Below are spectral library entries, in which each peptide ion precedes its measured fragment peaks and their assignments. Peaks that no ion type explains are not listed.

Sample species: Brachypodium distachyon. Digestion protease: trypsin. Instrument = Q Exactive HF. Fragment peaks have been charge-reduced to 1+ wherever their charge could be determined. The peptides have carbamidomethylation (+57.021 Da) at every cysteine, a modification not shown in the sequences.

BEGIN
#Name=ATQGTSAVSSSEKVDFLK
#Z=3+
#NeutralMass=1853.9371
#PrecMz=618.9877
|Mass|rel. int.|ion|
|:---|:---|:---|
|120.081|33|immonium F|
|129.102|100|y1-H2O|
|130.087|24|y1-NH3|
|145.097|38|a2|
|147.113|56|y1|
|155.081|35|b2-H2O|
|173.092|32|b2|
|260.197|12|y2|
|283.140|13|b3-H2O|
|317.145|8|internal-GTSA|
|407.264|20|y3|
|621.356|12|y5|
|655.346|10|y12^2|
|698.866|12|y13^2|
|777.910|26|y15^2|
|841.926|6|y16^2|
|965.525|10|y8|
|1052.564|20|y9|
|1122.552|29|y10-NH3|
|1139.588|84|y10|
|1238.656|20|y11|
|1664.852|13|y16-H2O|
|1665.824|23|y16-NH3|
END
Certainty: 99%

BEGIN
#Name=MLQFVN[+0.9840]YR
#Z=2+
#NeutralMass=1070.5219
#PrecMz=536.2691
|Mass|rel. int.|ion|
|:---|:---|:---|
|120.081|15|immonium F|
|136.076|5|immonium Y|
|175.119|23|y1|
|217.137|100|a2|
|245.131|20|b2|
|338.182|89|y2|
|552.276|7|y4|
|699.346|17|y5|
|810.375|6|y6-NH3|
|827.402|44|y6|
END
Certainty: 99%

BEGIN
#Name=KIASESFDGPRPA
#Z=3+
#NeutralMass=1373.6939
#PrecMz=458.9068
|Mass|rel. int.|ion|
|:---|:---|:---|
|112.088|5|immonium R-NH3|
|120.081|100|immonium F|
|187.108|10|y2|
|220.635|4|y4^2|
|311.181|5|internal-GPR|
|343.210|9|y3|
|375.151|5|internal-ASES|
|440.259|29|y4|
|497.283|62|y5|
|529.300|5|b5|
|588.337|4|a6|
|594.300|6|y6-H2O|
|598.316|9|b6-H2O|
|612.310|34|y6|
|616.332|17|b6|
|741.381|4|y7-H2O|
END
Certainty: 98%